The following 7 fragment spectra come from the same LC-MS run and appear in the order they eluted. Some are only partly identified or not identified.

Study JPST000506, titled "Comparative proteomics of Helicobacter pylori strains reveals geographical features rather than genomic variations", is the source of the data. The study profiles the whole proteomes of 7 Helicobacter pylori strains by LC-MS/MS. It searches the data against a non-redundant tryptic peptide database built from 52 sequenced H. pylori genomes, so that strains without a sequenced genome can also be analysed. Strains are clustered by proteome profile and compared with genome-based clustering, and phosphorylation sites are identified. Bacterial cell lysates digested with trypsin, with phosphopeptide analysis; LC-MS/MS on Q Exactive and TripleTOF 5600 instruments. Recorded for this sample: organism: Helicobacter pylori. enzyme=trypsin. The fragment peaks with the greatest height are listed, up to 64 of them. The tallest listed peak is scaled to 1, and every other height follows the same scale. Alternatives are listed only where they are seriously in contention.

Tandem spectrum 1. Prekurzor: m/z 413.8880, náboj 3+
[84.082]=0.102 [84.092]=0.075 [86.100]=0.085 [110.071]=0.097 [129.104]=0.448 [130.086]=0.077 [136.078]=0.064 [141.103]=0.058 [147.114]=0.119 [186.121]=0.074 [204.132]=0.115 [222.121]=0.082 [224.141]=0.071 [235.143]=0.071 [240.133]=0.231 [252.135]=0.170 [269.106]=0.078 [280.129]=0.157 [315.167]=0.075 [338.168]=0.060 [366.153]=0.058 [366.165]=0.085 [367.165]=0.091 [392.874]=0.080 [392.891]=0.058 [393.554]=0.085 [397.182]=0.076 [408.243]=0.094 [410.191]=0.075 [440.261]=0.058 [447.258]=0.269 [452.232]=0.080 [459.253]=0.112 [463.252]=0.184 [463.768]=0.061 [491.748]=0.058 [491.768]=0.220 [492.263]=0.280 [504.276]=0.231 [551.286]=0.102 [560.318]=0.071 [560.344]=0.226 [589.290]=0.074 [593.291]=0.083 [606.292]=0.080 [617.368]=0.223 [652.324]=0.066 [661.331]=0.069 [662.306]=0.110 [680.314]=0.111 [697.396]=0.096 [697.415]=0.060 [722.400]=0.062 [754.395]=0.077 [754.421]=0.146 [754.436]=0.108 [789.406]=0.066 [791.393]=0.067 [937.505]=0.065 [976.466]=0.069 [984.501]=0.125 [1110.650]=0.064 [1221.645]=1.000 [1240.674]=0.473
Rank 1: EKPMH(cam)ISNVK [55%]; alternatively EK(cam)PMHISNVK [5%]; alternatively (cam)-EKPMHISNVK [5%]
Same sequence; the site is what is uncertain.
Assignments for the leading candidate: 147.11 = y1, 447.26 = y4, 560.34 = y5, 754.42 = y6, 491.77 = y8^2, 680.31 = b5, 129.10 = y1-18, 130.09 = y1-17, 240.13 = b2-18, 338.17 = b3-17, 662.31 = b5-18, 976.47 = b8-18, 652.32 = a5, 315.17 = internal-ISN, 84.08 = imm K-17, 110.07 = imm H

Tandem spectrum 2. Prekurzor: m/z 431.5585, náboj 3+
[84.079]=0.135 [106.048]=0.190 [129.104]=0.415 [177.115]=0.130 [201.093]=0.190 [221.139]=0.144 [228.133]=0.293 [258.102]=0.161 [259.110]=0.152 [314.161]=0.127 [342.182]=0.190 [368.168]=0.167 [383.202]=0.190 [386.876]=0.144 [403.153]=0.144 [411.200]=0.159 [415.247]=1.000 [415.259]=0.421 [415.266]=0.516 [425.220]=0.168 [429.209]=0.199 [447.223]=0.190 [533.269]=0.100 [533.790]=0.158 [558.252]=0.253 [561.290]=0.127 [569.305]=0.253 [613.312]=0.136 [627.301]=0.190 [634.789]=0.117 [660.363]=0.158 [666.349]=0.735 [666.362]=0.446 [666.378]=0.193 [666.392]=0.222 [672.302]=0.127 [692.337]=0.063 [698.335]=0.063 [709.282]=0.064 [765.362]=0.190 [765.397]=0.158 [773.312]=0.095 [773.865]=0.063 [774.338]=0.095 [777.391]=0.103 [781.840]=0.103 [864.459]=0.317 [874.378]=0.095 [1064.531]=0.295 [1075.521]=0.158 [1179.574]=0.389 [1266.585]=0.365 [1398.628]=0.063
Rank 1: (cam)-VANSPTPIGHDK [35%]
Assignments: 569.31 = y5, 666.36 = y6, 864.46 = y8, 533.27 = y10^2, 228.13 = b2, 342.18 = b3, 429.21 = b4, 627.30 = b6, 411.20 = b4-18, 129.10 = a1, 84.08 = imm K-17

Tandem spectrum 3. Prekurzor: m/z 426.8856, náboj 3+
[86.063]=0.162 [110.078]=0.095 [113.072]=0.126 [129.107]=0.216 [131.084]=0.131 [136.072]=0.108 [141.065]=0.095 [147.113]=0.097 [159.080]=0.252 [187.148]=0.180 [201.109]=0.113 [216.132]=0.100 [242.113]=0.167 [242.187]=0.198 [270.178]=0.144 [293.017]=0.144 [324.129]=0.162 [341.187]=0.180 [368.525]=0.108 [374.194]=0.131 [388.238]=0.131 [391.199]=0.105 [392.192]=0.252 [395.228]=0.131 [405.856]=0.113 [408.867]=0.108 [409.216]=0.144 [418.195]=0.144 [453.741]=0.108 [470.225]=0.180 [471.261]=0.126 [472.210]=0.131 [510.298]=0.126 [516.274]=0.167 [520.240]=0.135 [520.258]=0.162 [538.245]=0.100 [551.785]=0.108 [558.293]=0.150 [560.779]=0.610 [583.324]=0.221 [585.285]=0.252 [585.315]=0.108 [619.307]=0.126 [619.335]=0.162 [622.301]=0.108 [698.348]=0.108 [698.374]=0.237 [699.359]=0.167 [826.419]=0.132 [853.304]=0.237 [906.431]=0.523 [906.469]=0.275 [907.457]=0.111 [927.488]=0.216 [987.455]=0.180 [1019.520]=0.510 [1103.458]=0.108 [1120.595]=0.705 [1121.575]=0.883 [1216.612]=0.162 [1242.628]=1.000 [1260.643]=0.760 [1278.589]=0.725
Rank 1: GTTIAHDIEH(cam)K [70%]
Assignments: 147.11 = y1, 341.19 = y2, 583.32 = y4, 698.35 = y5, 906.43 = y7, 1019.52 = y8, 1120.60 = y9, 374.19 = y9^3, 551.79 = y9-18^2, 141.07 = b2-18, 242.11 = b3-18, 131.08 = a2, 324.13 = internal-AHD

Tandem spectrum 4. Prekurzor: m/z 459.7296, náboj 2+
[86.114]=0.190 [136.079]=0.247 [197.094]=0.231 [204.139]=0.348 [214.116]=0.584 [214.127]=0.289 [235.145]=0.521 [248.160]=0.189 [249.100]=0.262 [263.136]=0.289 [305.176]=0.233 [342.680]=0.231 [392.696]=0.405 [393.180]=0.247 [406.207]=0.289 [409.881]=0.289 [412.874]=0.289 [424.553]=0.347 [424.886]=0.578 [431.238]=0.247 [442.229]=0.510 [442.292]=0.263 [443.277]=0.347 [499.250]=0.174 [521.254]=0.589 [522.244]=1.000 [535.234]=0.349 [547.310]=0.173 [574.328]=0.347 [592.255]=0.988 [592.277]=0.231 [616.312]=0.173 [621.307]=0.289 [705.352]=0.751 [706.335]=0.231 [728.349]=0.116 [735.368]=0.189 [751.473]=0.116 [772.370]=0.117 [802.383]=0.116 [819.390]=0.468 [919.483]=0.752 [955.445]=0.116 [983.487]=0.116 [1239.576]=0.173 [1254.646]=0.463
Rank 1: VNLGDD(cam)TK [40%]; alternatively VNLGD(cam)DTK [30%]
Same sequence; the site is what is uncertain.
Assignments for the leading candidate: 248.16 = y2, 535.23 = y4, 592.26 = y5, 819.39 = y7, 214.12 = b2, 499.25 = b5, 197.09 = b2-17

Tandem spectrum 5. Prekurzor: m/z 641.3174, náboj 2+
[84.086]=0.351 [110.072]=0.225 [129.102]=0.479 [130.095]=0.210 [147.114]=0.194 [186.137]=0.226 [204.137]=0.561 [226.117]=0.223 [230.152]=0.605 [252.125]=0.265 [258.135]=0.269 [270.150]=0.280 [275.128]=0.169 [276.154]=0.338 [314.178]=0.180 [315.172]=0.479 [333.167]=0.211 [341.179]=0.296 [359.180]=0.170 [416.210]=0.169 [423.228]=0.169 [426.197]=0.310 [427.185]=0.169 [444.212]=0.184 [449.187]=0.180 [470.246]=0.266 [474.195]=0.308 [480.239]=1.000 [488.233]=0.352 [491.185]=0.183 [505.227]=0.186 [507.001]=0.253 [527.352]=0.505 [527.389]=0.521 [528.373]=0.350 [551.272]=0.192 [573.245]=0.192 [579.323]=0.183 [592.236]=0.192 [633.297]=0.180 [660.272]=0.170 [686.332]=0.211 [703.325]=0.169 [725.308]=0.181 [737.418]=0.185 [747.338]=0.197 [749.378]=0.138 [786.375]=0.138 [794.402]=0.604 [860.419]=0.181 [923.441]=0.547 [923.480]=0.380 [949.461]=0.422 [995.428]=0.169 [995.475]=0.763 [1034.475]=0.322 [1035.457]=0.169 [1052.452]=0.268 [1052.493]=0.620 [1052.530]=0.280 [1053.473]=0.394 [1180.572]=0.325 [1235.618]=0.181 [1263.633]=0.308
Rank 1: TKEESQVFE(cam)K [75%]
Assignments: 147.11 = y1, 480.24 = y3, 579.32 = y4, 794.40 = y6, 923.44 = y7, 1052.49 = y8, 1180.57 = y9, 230.15 = b2, 488.23 = b4, 703.33 = b6, 949.46 = b8, 129.10 = y1-18, 315.17 = y2-18, 1034.48 = y8-18, 1035.46 = y8-17, 341.18 = b3-18

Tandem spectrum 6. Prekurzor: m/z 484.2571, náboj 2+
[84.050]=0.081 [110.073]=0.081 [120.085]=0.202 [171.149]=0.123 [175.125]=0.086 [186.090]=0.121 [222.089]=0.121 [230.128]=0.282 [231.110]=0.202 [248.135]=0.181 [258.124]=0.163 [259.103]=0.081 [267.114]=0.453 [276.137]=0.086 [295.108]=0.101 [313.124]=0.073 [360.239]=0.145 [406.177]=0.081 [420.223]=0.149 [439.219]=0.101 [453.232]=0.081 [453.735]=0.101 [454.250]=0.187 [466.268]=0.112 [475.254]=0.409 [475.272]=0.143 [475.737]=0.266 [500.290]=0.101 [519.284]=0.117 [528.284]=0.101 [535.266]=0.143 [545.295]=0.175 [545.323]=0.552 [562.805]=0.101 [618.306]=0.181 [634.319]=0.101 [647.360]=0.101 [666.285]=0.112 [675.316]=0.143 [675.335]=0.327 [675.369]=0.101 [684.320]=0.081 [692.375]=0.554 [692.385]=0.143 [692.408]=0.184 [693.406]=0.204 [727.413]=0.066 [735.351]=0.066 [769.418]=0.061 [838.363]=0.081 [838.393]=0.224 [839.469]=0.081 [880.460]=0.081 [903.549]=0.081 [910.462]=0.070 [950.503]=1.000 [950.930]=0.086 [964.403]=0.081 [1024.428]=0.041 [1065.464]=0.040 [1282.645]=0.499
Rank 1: QFFGQK(cam)R [65%]
Assignments: 360.24 = y2, 545.32 = y4, 692.39 = y5, 839.47 = y6, 420.22 = y6^2, 276.14 = b2, 528.28 = y4-17, 675.37 = y5-17, 258.12 = b2-18, 259.10 = b2-17, 406.18 = b3-17, 248.14 = a2, 475.25 = prec-18^2, 475.74 = prec-17^2, 120.09 = imm F

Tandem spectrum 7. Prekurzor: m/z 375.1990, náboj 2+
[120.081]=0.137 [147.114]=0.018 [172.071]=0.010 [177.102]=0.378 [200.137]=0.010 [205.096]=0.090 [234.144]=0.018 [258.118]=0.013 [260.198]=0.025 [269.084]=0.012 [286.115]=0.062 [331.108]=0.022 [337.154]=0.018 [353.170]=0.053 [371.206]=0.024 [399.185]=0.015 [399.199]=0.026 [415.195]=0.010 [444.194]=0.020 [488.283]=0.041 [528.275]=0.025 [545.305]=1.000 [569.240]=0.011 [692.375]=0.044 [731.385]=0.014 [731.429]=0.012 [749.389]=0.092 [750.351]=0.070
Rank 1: GFGNNIK [99%]
Modifications: none | Molecular formula: C33H52N10O10 | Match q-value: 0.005 | Protein match: ATP synthase subunit alpha (atpA, P55987) | Protein positions: 78-84
Assignments: 147.11 = y1, 260.20 = y2, 488.28 = y4, 545.31 = y5, 692.38 = y6, 205.10 = b2, 528.28 = y5-17, 177.10 = a2, 172.07 = internal-GN, 286.12 = internal-GNN, 399.20 = internal-GNNI, 120.08 = imm F